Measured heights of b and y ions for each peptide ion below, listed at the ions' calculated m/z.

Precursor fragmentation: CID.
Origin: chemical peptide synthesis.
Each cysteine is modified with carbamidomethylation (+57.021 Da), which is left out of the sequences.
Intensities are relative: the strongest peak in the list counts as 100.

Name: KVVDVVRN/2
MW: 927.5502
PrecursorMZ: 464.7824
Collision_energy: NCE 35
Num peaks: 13
228.171 10 b2
289.162 5 y2
327.239 8 b3
388.230 15 y3
398.756 19 b7++
400.735 7 y7++
442.266 24 b4
487.299 32 y4
541.334 7 b5
602.326 34 y5
640.403 3 b6
701.394 100 y6
800.462 56 y7

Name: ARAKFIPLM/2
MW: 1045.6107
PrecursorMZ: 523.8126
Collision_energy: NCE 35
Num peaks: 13
228.146 1 b2
263.142 6 y2
344.219 1 b6++
360.195 42 y3
392.745 22 b7++
427.278 4 b4
449.287 61 b8++
473.279 4 y4
574.346 5 b5
687.430 100 b6
784.483 3 b7
819.480 2 y7
897.567 3 b8

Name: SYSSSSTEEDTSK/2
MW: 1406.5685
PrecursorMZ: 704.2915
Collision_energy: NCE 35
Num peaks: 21
234.145 3 y2
251.103 22 b2
335.193 18 y3
338.135 18 b3
425.167 3 b4
448.696 1 y8++
450.219 17 y4
512.199 13 b5
579.262 66 y5
599.231 5 b6
660.776 7 y12++
809.352 47 y7
829.321 9 b8
896.384 87 y8
958.364 12 b9
983.416 67 y9
1070.448 61 y10
1073.391 16 b10
1157.480 100 y11
1174.438 8 b11
1261.470 4 b12

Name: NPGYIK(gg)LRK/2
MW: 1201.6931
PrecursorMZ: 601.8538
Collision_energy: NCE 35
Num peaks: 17
212.103 4 b2
269.124 6 b3
303.214 3 y2
386.264 2 y5++
416.298 8 y3
432.188 7 b4
467.795 4 y6++
496.306 52 y7++
528.801 20 b8++
545.272 100 b5
658.436 14 y4
771.520 24 y5
787.410 3 b6
900.494 2 b7
934.583 11 y6
991.605 8 y7
1056.595 5 b8

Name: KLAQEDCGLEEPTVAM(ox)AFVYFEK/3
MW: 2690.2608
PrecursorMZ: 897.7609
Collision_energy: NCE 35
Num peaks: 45
276.155 3 y2
313.223 2 b3
423.224 16 y3
441.282 2 b4
508.247 2 b9++
525.752 2 y8++
561.270 6 y9++
570.325 4 b5
572.769 6 b10++
586.287 39 y4
610.805 4 y10++
637.290 17 b11++
661.328 2 y11++
685.356 31 y5
709.855 100 y12++
736.340 12 b13++
774.376 17 y13++
785.875 30 b14++
821.393 22 b15++
832.424 29 y6
838.897 5 y14++
845.382 8 b7
902.404 2 b8
903.461 15 y7
930.429 25 b17++
1003.964 28 y17++
1015.488 11 b9
1050.496 37 y8
1053.498 63 b19++
1061.479 5 y18++
1121.534 77 y9
1126.000 6 y19++
1135.029 43 b20++
1144.530 20 b10
1190.030 2 y20++
1208.564 17 b21++
1220.602 12 y10
1225.548 2 y21++
1273.573 87 b11
1282.090 5 y22++
1321.650 6 y11
1418.702 28 y12
1471.673 3 b13
1547.745 3 y13
1570.742 3 b14

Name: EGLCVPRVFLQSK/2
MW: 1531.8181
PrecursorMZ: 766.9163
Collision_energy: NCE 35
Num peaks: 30
234.145 8 y2
300.155 3 b3
362.203 8 y3
456.242 1 b8++
460.186 6 b4
475.287 9 y4
487.793 3 y8++
529.776 4 b9++
537.327 4 y9++
559.254 8 b5
586.318 2 b10++
617.342 22 y10++
622.356 11 y5
650.348 4 b11++
656.307 3 b6
673.884 14 y11++
693.864 8 b12++
702.395 87 y12++
721.424 10 y6
812.408 6 b7
877.525 10 y7
911.477 11 b8
974.578 100 y8
1058.545 22 b9
1073.647 17 y9
1171.629 33 b10
1233.677 10 y10
1299.688 43 b11
1386.720 13 b12
1403.783 1 y12

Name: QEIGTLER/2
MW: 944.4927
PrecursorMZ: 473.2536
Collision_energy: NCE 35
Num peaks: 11
175.119 9 y1
258.108 12 b2
304.162 26 y2
344.703 58 y6++
371.193 9 b3
409.224 5 y7++
417.246 69 y3
518.293 20 y4
529.262 5 b5
575.315 100 y5
688.399 38 y6

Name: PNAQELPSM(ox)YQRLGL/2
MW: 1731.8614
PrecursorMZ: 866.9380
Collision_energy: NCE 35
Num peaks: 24
283.140 3 b3
411.199 6 b4
458.309 7 y4
540.241 9 b5
586.367 5 y5
653.325 27 b6
716.338 10 b12++
749.430 8 y6
750.378 4 b7
761.390 3 y13++
772.880 19 b13++
801.391 13 b14++
818.412 2 y14++
837.410 3 b8
896.466 2 y7
983.498 4 y8
984.445 3 b9
1080.551 100 y9
1147.509 2 b10
1193.635 22 y10
1275.567 4 b11
1322.677 10 y11
1450.736 3 y12
1521.773 4 y13

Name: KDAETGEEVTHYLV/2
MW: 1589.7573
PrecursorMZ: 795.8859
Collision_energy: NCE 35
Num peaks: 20
244.129 1 b2
444.209 3 b4
531.293 5 y4
545.257 2 b5
599.273 24 b11++
602.278 1 b6
632.340 5 y5
680.804 79 b12++
731.409 8 y6
737.346 100 b13++
860.451 7 y7
959.432 9 b9
989.494 1 y8
1046.515 5 y9
1060.479 12 b10
1147.563 6 y10
1197.538 11 b11
1347.643 3 y12
1360.602 2 b12
1462.670 5 y13

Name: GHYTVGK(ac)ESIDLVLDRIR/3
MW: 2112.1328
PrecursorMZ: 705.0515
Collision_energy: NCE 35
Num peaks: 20
222.656 2 y3++
358.151 6 b3
442.787 7 y7++
444.304 2 y3
459.199 2 b4
556.843 1 y9++
558.267 4 b5
559.331 1 y4
600.359 2 y10++
664.880 3 y11++
672.415 2 y5
749.933 3 y12++
778.444 25 y13++
827.978 15 y14++
878.502 51 y15++
884.568 4 y7
960.033 100 y16++
970.018 2 b17++
1229.580 1 b11
1669.843 2 b15

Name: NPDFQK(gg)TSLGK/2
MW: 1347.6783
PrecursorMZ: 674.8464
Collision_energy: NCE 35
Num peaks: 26
204.134 5 y2
212.103 2 b2
253.153 1 y5++
317.218 6 y3
327.130 3 b3
374.222 1 y6++
404.250 14 y4
438.251 3 y7++
473.225 2 b7++
474.198 6 b4
505.298 28 y5
511.785 7 y8++
516.741 3 b8++
569.299 42 y9++
573.283 2 b9++
602.257 9 b5
617.825 100 y10++
747.436 17 y6
844.395 8 b6
875.495 17 y7
945.442 5 b7
1022.563 25 y8
1032.474 5 b8
1137.590 7 y9
1145.559 9 b9
1202.580 5 b10

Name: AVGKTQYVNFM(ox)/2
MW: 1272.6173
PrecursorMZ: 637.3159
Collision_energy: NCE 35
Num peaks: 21
313.122 39 y2
356.229 6 b4
374.703 1 b7++
427.165 57 y3
457.277 7 b5
481.259 4 b9++
523.752 1 y8++
526.233 32 y4
552.263 24 y9++
554.793 14 b10++
585.336 33 b6
601.797 3 y10++
689.296 38 y5
748.399 44 b7
817.355 6 y6
847.467 100 b8
918.403 8 y7
961.510 40 b9
1046.498 2 y8
1103.519 20 y9
1108.579 28 b10

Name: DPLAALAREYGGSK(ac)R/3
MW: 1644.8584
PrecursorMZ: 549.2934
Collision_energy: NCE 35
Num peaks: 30
175.119 1 y1
213.087 3 b2
273.653 1 y5++
326.171 17 b3
345.224 2 y2
355.185 5 y6++
397.208 27 b4
404.737 12 b8++
419.706 1 y7++
432.257 3 y3
468.245 17 b5
469.259 19 b9++
489.278 10 y4
497.757 17 y8++
533.275 42 y9++
546.299 3 y5
579.301 9 b11++
581.329 13 b6
589.817 39 y10++
607.812 2 b12++
625.336 100 y11++
651.328 2 b13++
652.366 8 b7
660.855 70 y12++
709.363 8 y6
717.397 24 y13++
808.468 2 b8
838.405 7 y7
937.510 17 b9
1100.573 2 b10